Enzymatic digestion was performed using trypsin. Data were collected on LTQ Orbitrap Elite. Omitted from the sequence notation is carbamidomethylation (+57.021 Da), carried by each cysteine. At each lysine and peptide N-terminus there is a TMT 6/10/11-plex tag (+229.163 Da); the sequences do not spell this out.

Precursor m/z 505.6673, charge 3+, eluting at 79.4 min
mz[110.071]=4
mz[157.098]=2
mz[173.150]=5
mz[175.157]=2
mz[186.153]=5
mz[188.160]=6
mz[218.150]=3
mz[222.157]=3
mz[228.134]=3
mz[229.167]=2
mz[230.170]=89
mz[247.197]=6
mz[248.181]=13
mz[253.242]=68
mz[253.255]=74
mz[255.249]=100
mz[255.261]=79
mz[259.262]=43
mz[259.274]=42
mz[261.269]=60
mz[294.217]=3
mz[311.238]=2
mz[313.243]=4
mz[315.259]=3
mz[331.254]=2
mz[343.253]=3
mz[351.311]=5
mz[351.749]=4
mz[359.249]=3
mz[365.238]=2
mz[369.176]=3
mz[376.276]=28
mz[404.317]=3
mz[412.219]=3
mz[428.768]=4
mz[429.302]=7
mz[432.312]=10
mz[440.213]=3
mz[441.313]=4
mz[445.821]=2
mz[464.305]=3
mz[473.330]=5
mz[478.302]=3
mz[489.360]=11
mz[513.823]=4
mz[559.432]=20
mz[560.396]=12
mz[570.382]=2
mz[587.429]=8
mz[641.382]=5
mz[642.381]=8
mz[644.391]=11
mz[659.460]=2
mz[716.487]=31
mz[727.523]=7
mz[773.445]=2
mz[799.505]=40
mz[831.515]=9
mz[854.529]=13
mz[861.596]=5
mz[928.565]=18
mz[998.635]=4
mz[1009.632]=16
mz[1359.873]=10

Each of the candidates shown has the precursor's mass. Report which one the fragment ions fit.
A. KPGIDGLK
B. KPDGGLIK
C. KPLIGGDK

Answer: B
The b and y ions that match come to 7 for A, 11 for B and 5 for C.

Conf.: confident
Peak assignments: 230.170: whole tag | 799.505: b3 | 716.487: y5 | 376.276: y1 | 559.432: a1 | 928.565: y7 | 489.360: y2 | 831.515: y6 | 587.429: b1 | 513.823: b6^2 | 428.768: b4^2 | 294.217: b1^2 | 359.249: y1-NH3 | 659.460: y4